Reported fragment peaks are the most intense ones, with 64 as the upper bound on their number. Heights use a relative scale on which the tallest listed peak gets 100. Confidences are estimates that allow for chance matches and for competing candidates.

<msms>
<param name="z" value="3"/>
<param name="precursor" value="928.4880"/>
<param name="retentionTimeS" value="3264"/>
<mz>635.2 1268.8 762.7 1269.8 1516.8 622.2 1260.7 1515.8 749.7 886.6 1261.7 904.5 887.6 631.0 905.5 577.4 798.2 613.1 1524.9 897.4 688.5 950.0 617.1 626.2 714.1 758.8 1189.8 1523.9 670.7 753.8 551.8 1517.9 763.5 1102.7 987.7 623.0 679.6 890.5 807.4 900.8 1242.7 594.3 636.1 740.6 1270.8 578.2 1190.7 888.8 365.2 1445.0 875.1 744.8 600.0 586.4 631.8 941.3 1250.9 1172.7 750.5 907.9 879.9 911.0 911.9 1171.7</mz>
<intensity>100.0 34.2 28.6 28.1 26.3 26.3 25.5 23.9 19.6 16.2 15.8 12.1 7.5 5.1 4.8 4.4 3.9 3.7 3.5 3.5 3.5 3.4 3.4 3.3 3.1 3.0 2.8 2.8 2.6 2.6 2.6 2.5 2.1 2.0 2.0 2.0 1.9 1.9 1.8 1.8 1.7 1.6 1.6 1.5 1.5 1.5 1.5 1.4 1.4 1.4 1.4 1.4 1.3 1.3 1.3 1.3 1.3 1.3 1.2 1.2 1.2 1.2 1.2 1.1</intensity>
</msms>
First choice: (+229.16)-AQTSTDAPTSAPSAPPSTPTPSAGK(+229.16) [99%]
PTMs: a TMT 6/10/11-plex tag on the N-terminus and a TMT 6/10/11-plex tag on K25
Molecular formula: C113[13C]8H197N29[15N]2O43
Mass error: +1.1 ppm
Intensity explained: 76%
Backbone bonds with an ion: 7 of 24
From protein: SURP and G-patch domain-containing protein 1 (SUGP1, Q8IWZ8)
Organism: Homo sapiens
Observed mass: 2782.442 Da
Stretches of unproven order: A1-A7, P8-T9, P12-A14, P15-T18, P19-T20, P21-K25
Fragment ions:
* 551.8 = b9++
* 631.0 = b11++
* 635.2 = y11++
* 688.5 = y5
* 749.7 = b14-H2O++
* 762.7 = y14++
* 886.6 = y7
* 887.6 = y7 isotope
* 904.5 = b7
* 905.5 = b7 isotope
* 1189.8 = b10
* 1190.7 = b10 isotope
* 1260.7 = b11
* 1261.7 = b11 isotope
* 1268.8 = y11
* 1269.8 = y11 isotope
* 1515.8 = b14
* 1516.8 = b14 isotope
* 1523.9 = y14

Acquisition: Sample: Homo sapiens. Sample conditions: run type: fraction series; strain: Jurkat; material: cells; health: T-cell acute lymphoblastic leukemia cell line; time: 4 hours; tmt channels: vehicle (DMSO) x3, ALV1 1 µM, ALV2 1 µM; fraction: 14. Enzyme: trypsin. Recorded with CID fragmentation (instrument: Orbitrap Fusion Lumos). Fragment m/z values are accurate only to about 0.5.